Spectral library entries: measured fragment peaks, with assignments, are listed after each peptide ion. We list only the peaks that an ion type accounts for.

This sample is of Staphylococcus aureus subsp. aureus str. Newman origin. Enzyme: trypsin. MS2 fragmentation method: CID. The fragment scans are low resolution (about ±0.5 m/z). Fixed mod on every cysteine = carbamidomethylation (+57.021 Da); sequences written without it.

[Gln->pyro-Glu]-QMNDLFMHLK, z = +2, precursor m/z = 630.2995
243.1 4 b2+
260.2 8 y2+
357.1 14 b3+
397.3 24 y3+
455.2 4 b4-NH3+
472.1 100 b4+
473.1 9 b4+ iso1
509.4 16 y8++
528.3 54 y4+
529.3 15 y4+ iso1
557.3 14 a5+ or b9++
585.2 40 b5+
586.3 3 b5+ iso1
621.2 21 parent-H2O++
675.4 99 y5+
676.5 16 y5+ iso1
732.4 20 b6+
788.5 46 y6+
789.5 9 y6+ iso1
903.4 12 y7+
904.6 3 y7+ iso1
1000.5 19 b8+ or y8-NH3+
1113.5 20 b9+
1114.6 5 b9+ iso1
Conf.: very high